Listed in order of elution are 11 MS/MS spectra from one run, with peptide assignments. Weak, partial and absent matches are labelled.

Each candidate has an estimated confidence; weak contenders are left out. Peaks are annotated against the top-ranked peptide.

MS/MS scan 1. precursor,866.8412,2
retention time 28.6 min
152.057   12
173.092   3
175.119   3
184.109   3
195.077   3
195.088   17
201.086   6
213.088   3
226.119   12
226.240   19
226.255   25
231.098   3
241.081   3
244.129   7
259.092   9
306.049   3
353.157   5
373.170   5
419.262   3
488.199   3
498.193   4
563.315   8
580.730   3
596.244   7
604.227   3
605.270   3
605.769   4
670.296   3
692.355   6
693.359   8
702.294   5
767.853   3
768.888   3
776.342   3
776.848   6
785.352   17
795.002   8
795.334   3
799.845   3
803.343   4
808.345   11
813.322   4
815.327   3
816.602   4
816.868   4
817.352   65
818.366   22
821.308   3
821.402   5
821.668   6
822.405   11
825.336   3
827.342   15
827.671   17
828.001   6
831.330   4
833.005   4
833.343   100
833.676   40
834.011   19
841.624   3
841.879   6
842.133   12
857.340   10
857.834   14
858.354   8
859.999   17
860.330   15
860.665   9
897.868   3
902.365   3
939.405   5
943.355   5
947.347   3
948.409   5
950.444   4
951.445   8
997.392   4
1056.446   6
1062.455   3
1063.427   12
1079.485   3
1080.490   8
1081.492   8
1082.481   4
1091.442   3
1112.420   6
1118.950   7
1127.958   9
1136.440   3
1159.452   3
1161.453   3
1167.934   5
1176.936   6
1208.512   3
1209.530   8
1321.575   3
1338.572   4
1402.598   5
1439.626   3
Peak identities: 1136.440 y(9), 195.088 b(2), 353.157 b(4), 596.244 b(7), 943.355 b(10), 1056.446 b(11), 1439.626 y(14)-98, 817.352 prec-98(2+), 857.340 prec-18(2+), 857.834 prec-17(2+)
Best candidate: HGSAGADSEMLSM[Oxidation]S[Phospho]QK with an M+1 precursor
Match confidence: 0.25
Not ruled out: HGSAGADSEMLS[Phospho]M[Oxidation]SQK with an M+1 precursor - 0.15; other - 0.60

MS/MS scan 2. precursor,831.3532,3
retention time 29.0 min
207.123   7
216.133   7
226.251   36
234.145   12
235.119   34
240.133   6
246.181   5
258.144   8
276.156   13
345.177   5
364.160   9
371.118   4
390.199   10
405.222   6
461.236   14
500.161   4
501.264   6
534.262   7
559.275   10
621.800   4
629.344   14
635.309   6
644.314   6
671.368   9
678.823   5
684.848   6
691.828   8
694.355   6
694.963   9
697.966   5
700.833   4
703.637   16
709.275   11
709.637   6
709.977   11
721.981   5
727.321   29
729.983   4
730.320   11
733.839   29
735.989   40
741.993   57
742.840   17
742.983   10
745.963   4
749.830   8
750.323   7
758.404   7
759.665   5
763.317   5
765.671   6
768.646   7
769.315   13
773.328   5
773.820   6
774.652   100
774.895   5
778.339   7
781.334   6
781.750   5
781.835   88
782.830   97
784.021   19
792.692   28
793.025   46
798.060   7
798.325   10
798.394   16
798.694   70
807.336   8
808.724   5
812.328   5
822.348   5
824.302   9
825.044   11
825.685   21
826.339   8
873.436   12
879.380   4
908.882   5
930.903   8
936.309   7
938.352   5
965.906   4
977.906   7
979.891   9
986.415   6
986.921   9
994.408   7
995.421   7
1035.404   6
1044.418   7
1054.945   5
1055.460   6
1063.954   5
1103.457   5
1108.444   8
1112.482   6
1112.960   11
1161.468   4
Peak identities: 276.156 y(2), 390.199 y(3), 461.236 y(4), 671.368 y(6), 758.404 y(7), 873.436 y(8), 501.264 y(9)(2+), 749.830 y(13)(2+), 807.336 y(14)(2+), 979.891 y(17)(2+), 1044.418 y(18)(2+), 1112.960 y(19)(2+), 1161.468 y(20)(2+), 774.652 y(20)(3+), 405.222 b(4), 534.262 b(5), 635.309 b(6), 879.380 b(8), 994.408 b(9), 1108.444 b(10), 258.144 y(2)-18, 700.833 y(13)-98(2+), 798.325 y(14)-18(2+), 930.903 y(17)-98(2+), 995.421 y(18)-98(2+), 1035.404 y(18)-18(2+), 1063.954 y(19)-98(2+), 1112.482 y(20)-98(2+), 798.694 prec-98(3+), 825.685 prec-17(3+), 364.160 int(PHE), 709.275 int(PHETED)
Best candidate: VAPHETEDN[Deamidated]NT[Phospho]SDKDSPIANEK
Match confidence: 0.85
Not ruled out: other - 0.15

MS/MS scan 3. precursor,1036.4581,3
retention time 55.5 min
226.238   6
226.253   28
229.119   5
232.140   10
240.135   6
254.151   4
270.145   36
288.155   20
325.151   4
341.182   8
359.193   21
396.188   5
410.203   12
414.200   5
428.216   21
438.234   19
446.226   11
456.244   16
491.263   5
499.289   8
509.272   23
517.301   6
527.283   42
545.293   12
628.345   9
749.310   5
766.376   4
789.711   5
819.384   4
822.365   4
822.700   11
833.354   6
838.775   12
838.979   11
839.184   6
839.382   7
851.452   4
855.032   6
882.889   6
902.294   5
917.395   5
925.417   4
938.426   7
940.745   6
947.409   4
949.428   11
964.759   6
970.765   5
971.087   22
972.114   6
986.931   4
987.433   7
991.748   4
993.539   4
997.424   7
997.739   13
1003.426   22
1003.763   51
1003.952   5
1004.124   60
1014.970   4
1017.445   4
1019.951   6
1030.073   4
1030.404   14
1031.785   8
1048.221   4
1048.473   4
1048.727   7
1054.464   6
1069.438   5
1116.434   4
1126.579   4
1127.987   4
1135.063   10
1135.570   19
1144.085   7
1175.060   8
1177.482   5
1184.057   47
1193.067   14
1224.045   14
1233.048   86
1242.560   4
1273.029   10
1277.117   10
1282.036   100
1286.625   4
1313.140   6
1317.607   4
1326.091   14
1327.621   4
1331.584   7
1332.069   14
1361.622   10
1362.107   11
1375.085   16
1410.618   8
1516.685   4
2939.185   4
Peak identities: 949.428 y(8), 1116.434 y(9), 1282.036 y(22)(2+), 1375.085 y(24)(2+), 940.745 y(25)(3+), 288.155 b(3), 359.193 b(4), 446.226 b(5), 545.293 b(6), 1362.107 b(25)(2+), 851.452 y(8)-98, 1019.951 y(18)-98(2+), 1127.987 y(20)-98(2+), 1233.048 y(22)-98(2+), 1273.029 y(22)-18(2+), 1326.091 y(24)-98(2+), 1361.622 y(25)-98(2+), 270.145 b(3)-18, 341.182 b(4)-18, 428.216 b(5)-18, 527.283 b(6)-18, 517.301 a(6)
Best candidate: SSIASVPITDT[Phospho]THVKSETGS[Phospho]PRHSSS[Phospho]AK
Match confidence: 0.40
Not ruled out: SSIASVPITDT[Phospho]T[Phospho]HVKSETGSPRHSSS[Phospho]AK - 0.15; SSIASVPITDT[Phospho]THVKS[Phospho]ETGSPRHSSS[Phospho]AK - 0.10; SSIASVPIT[Phospho]DT[Phospho]THVKSETGSPRHSSS[Phospho]AK - 0.05; other - 0.30

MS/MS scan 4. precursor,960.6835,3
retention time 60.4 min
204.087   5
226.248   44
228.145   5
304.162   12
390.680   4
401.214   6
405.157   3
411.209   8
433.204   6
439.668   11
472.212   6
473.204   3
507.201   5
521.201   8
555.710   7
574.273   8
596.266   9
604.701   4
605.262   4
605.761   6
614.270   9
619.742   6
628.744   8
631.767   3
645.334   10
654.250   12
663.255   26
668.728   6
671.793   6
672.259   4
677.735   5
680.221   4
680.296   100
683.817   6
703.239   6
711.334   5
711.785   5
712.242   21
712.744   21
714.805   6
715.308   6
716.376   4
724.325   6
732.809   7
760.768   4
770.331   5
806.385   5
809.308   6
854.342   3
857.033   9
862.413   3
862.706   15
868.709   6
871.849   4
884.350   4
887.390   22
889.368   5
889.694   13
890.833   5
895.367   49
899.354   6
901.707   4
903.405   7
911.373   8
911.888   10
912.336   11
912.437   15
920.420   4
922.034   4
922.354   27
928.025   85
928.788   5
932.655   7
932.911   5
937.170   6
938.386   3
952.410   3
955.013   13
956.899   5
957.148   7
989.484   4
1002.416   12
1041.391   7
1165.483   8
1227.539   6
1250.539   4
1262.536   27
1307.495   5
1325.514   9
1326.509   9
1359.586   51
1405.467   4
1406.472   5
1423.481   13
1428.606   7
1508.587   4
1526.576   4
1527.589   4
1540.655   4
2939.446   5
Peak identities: 304.162 y(2), 433.204 y(3), 596.266 y(4), 724.325 y(5), 887.390 y(6), 1002.416 y(7), 1165.483 y(8), 1262.536 y(9), 631.767 y(9)(2+), 1359.586 y(10), 680.296 y(10)(2+), 1526.576 y(11), 228.145 b(2), 809.308 b(6), 405.157 b(6)(2+), 677.735 b(10)(2+), 1428.606 y(11)-98, 714.805 y(11)-98(2+), 411.209 b(4)-98, 574.273 b(5)-98, 711.334 b(6)-98, 439.668 b(7)-98(2+), 1041.391 b(8)-98, 521.201 b(8)-98(2+), 604.701 b(9)-18(2+), 628.744 b(10)-98(2+), 668.728 b(10)-18(2+), 1423.481 b(11)-98, 712.242 b(11)-98(2+), 760.768 b(12)-98(2+), 890.833 b(14)-98(2+), 928.025 prec-98(3+), 955.013 prec-17(3+), 473.204 int(PPYD), 712.744 b(11)-98(2+) M+1, 715.308 y(11)-98(2+) M+1, 1527.589 y(11) M+1
Best candidate: RANS[Phospho]YHS[Phospho]YSQS[Phospho]PPYDYQYEER
Match confidence: 0.90

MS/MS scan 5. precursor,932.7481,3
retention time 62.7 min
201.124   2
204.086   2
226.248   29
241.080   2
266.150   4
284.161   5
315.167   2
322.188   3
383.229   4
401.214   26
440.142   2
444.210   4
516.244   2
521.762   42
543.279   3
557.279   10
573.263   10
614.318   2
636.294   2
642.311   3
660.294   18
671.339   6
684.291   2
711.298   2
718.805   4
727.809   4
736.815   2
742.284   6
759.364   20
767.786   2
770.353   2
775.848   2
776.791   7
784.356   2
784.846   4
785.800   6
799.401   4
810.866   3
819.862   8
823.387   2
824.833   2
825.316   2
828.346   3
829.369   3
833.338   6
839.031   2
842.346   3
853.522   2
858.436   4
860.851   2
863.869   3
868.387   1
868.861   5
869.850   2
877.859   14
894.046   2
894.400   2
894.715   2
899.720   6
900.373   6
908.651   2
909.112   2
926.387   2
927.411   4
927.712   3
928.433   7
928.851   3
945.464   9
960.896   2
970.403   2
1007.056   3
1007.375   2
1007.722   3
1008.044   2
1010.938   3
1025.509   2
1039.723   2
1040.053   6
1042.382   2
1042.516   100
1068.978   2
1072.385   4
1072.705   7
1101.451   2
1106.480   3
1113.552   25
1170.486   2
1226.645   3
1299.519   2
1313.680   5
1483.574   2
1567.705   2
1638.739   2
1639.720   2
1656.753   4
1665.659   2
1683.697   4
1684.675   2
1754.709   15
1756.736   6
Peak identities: 401.214 y(3), 516.244 y(4), 573.263 y(5), 660.294 y(6), 759.364 y(7), 858.436 y(8), 945.464 y(9), 1042.516 y(10), 521.762 y(10)(2+), 1113.552 y(11), 557.279 y(11)(2+), 1226.645 y(12), 1313.680 y(13), 315.167 b(3), 444.210 b(4), 543.279 b(5), 671.339 b(6), 799.401 b(7), 928.433 b(8), 1483.574 b(13), 742.284 b(13)(2+), 785.800 b(14)(2+), 1683.697 b(15), 842.346 b(15)(2+), 1754.709 b(16), 877.859 b(16)(2+), 926.387 b(17)(2+), 1068.978 b(20)(2+), 736.815 b(14)-98(2+), 776.791 b(14)-18(2+), 1665.659 b(15)-18, 833.338 b(15)-18(2+), 1656.753 b(16)-98, 868.861 b(16)-18(2+), 960.896 b(18)-18(2+), 1010.938 b(19)-17(2+), 201.124 int(SL), 266.150 int(PSV-18), 284.161 int(PSV), 383.229 int(PSVV)
Best candidate: KEGEVQQES[Phospho]SN[Deamidated]GESLAPSVVSGDPER
Match confidence: 0.90

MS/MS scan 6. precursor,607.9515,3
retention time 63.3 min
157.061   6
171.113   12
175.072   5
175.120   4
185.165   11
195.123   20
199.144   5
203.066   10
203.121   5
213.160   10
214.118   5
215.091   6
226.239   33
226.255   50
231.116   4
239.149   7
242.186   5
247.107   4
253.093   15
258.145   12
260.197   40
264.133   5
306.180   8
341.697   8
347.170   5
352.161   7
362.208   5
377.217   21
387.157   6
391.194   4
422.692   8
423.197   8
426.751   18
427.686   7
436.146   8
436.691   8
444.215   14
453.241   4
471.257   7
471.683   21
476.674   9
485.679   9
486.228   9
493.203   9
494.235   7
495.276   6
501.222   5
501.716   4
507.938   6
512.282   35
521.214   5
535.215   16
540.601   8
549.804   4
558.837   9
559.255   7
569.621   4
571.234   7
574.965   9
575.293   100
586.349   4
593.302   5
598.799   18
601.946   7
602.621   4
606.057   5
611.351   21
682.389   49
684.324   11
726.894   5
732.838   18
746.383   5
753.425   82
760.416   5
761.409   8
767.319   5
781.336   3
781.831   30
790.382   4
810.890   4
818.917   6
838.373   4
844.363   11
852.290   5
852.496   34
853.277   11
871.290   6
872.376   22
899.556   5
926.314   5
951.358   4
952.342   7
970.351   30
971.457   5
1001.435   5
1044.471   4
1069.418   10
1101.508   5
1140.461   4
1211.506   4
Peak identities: 260.197 y(2), 512.282 y(4), 611.351 y(5), 306.180 y(5)(2+), 682.389 y(6), 341.697 y(6)(2+), 753.425 y(7), 377.217 y(7)(2+), 852.496 y(8), 426.751 y(8)(2+), 540.601 y(14)(3+), 203.066 b(2), 871.290 b(7), 436.146 b(7)(2+), 970.351 b(8), 485.679 b(8)(2+), 1069.418 b(9), 535.215 b(9)(2+), 1140.461 b(10), 1211.506 b(11), 781.831 b(14)(2+), 838.373 b(15)(2+), 242.186 y(2)-18, 761.409 y(14)-98(2+), 818.917 y(15)-98(2+), 853.277 b(7)-18, 387.157 b(7)-98(2+), 872.376 b(8)-98, 952.342 b(8)-18, 436.691 b(8)-98(2+), 476.674 b(8)-18(2+), 486.228 b(9)-98(2+), 732.838 b(14)-98(2+), 175.072 a(2), 575.293 prec-98(3+), 601.946 prec-18(3+), 171.113 int(VA), 199.144 int(VV), 253.093 int(HD), 352.161 int(VHD), 423.197 int(AVHD)
Best candidate: SDSN[Deamidated]RET[Phospho]VVAAVHDLK
Match confidence: 0.75
Not ruled out: other - 0.25

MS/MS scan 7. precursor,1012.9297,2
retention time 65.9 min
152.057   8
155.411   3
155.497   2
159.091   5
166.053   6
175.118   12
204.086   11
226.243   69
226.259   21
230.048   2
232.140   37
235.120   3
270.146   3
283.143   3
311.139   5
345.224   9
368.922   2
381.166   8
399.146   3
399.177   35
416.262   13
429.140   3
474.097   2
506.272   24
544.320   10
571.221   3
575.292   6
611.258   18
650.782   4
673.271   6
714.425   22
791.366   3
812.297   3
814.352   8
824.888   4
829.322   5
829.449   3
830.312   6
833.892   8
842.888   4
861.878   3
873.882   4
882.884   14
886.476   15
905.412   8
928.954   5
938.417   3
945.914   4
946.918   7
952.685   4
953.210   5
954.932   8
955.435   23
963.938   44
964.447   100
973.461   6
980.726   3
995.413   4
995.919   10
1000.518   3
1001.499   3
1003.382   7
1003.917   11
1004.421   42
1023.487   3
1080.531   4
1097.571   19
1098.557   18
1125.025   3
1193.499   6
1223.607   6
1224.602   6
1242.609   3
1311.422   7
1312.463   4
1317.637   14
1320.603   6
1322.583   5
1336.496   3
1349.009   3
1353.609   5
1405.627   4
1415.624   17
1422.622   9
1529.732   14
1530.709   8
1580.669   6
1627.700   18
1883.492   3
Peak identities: 175.118 y(1), 232.140 y(2), 345.224 y(3), 416.262 y(4), 544.320 y(5), 714.425 y(7), 829.449 y(8), 886.476 y(9), 1001.499 y(10), 1098.557 y(11), 1242.609 y(13), 1311.422 b(13), 1080.531 y(11)-18, 1224.602 y(13)-18, 571.221 b(6)-98, 829.322 b(9)-98, 963.938 prec-98(2+), 1003.917 prec-18(2+), 1004.421 prec-17(2+), 159.091 immonium W, 964.447 prec-98(2+) M+1
Best candidate: WGS[Phospho]NGSNGSPN[Deamidated]GDGIQAIGR
Match confidence: 0.50
Not ruled out: WGSNGSNGS[Phospho]PNGDGIQAIGR with an M+1 precursor - 0.25; WGS[Phospho]N[Deamidated]GSNGSPNGDGIQAIGR - 0.05; WGS[Phospho]NGSN[Deamidated]GSPNGDGIQAIGR - 0.05; other - 0.15

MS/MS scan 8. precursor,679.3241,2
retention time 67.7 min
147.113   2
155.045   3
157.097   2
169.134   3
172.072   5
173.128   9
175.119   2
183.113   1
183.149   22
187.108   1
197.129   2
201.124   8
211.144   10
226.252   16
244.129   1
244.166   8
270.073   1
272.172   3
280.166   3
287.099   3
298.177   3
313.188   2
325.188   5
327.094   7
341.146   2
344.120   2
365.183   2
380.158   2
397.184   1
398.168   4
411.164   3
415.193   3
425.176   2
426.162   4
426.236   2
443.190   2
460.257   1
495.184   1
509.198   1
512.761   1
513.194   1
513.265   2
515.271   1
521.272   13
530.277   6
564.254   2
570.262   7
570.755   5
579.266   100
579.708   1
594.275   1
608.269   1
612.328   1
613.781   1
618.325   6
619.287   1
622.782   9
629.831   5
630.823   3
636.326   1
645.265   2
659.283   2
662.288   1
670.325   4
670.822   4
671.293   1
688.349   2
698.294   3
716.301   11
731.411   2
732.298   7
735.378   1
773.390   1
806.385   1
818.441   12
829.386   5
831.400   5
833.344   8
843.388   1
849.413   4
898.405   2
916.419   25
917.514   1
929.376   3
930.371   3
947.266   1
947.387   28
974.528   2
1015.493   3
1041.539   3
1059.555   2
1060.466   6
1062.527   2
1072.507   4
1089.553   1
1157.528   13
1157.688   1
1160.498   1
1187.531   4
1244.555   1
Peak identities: 147.113 y(1), 244.166 y(2), 411.164 y(3), 645.265 y(5), 732.298 y(6), 833.344 y(7), 947.387 y(8), 1060.466 y(9), 1157.528 y(10), 579.266 y(10)(2+), 1244.555 y(11), 622.782 y(11)(2+), 201.124 b(2), 298.177 b(3), 313.188 y(3)-98, 849.413 y(8)-98, 929.376 y(8)-18, 1059.555 y(10)-98, 530.277 y(10)-98(2+), 570.262 y(10)-18(2+), 570.755 y(10)-17(2+), 613.781 y(11)-18(2+), 183.113 b(2)-18, 280.166 b(3)-18, 173.128 a(2), 670.325 prec-18(2+), 183.149 int(PI-28), 211.144 int(PI), 325.188 int(PIN), 426.236 int(PINT), 513.265 int(PINTS), 670.822 prec-18(2+) M+1, 930.371 y(8)-18 M+1
Best candidate: LSPINTSFSS[Phospho]PK
Match confidence: 0.98

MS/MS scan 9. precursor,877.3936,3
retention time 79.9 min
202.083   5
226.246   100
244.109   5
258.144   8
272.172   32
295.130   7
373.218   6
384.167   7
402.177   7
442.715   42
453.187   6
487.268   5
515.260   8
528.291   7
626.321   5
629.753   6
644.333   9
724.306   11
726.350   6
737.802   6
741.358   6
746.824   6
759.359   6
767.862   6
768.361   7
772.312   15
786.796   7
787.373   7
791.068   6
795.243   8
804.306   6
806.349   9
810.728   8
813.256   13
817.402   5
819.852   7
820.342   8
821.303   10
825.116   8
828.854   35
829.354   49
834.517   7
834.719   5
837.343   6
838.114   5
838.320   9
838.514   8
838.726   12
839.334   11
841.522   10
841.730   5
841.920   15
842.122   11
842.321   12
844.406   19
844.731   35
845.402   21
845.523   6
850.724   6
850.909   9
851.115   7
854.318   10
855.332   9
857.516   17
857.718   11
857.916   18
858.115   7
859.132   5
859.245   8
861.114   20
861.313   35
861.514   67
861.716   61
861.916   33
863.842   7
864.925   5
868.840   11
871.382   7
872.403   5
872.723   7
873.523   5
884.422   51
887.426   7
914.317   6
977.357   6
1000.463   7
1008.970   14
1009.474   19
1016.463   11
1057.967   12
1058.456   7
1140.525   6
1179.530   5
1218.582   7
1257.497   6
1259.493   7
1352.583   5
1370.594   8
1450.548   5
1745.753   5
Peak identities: 272.172 y(2), 528.291 y(4), 787.373 y(7), 884.422 y(8), 442.715 y(8)(2+), 746.824 y(14)(2+), 1057.967 y(21)(2+), 244.109 b(2), 515.260 b(5), 1009.474 b(10), 1745.753 b(18), 726.350 y(15)-98(2+), 1008.970 y(21)-98(2+), 487.268 a(5), 844.406 prec-98(3+), 871.382 prec-17(3+)
Best candidate: WGISAPPENGAGPSVS[Phospho]SAPGSDQQPR with an M+1 precursor
Match confidence: 0.55
Not ruled out: WGISAPPENGAGPS[Phospho]VSSAPGSDQQPR with an M+1 precursor - 0.15; WGISAPPENGAGPSVSS[Phospho]APGSDQQPR with an M+1 precursor - 0.15

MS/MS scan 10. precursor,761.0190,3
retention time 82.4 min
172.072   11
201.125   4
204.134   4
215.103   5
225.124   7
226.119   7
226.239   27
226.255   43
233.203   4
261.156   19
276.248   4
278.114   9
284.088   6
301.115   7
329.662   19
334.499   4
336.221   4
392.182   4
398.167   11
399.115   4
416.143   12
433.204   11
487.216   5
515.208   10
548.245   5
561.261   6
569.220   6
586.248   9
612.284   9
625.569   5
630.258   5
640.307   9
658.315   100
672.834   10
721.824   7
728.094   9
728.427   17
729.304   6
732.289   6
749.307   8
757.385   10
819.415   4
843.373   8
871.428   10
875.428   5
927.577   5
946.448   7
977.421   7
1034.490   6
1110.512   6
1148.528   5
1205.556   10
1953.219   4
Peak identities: 261.156 y(2), 433.204 y(4), 561.261 y(5), 658.315 y(6), 329.662 y(6)(2+), 757.385 y(7), 871.428 y(8), 1034.490 y(9), 1148.528 y(10), 1205.556 y(11), 172.072 b(2), 301.115 b(3), 416.143 b(4), 515.208 b(5), 586.248 b(6), 749.307 b(7), 977.421 b(9), 284.088 b(3)-17, 399.115 b(4)-17, 569.220 b(6)-17, 732.289 b(7)-17, 487.216 a(5), 215.103 int(DV), 226.119 int(PQ), 278.114 int(NY), 392.182 int(YLD), 398.167 int(PQGN[Deamidated])
Best candidate: GNEDVAYLDVGNYNVPQGN[Deamidated]NK
Match confidence: 0.95

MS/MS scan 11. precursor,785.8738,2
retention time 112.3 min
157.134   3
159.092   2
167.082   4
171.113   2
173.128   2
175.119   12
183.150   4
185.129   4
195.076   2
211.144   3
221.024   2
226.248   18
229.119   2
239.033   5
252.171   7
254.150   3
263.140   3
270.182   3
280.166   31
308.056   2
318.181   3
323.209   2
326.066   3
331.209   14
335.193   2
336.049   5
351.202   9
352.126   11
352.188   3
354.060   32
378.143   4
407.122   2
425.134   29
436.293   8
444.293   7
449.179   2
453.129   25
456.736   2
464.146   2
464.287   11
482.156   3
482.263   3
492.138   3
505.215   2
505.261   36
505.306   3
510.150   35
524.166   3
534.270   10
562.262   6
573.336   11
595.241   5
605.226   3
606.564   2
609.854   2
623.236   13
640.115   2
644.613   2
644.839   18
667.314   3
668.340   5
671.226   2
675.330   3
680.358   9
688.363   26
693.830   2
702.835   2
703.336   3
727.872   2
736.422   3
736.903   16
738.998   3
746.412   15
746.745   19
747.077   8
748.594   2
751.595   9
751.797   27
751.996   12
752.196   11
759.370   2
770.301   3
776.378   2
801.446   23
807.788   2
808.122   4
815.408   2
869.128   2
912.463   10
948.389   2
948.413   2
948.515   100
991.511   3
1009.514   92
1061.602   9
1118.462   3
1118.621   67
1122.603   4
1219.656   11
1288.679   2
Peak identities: 175.119 y(1), 331.209 y(3), 444.293 y(4), 573.336 y(5), 688.363 y(6), 801.446 y(7), 948.515 y(8), 1061.602 y(9), 1118.621 y(10), 239.033 b(2), 354.060 b(3), 453.129 b(4), 510.150 b(5), 623.236 b(6), 770.301 b(7), 221.024 b(2)-18, 336.049 b(3)-18, 492.138 b(5)-18, 605.226 b(6)-18, 326.066 a(3), 425.134 a(4), 482.156 a(5), 595.241 a(6), 171.113 int(GI), 229.119 int(ID), 270.182 int(VGI), 318.181 int(GIF)
Best candidate: C[Trioxidation]SDVGIFIDELGVR
Match confidence: 0.85
Not ruled out: other - 0.15

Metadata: The sample is from Arabidopsis thaliana. Phosphopeptides enriched by HAMMOC (hydroxy acid-modified metal oxide chromatography); label-free quantification by data-dependent acquisition on a Q Exactive. Sample details: strain: Col-0; genotype: wild type; material: root; treatment: abscisic acid (ABA); dose: 50 µM; time: 0 min; extract: phosphopeptide enrichment (HAMMOC). Proteolysis: trypsin. Fragmentation: HCD; instrument: Q Exactive.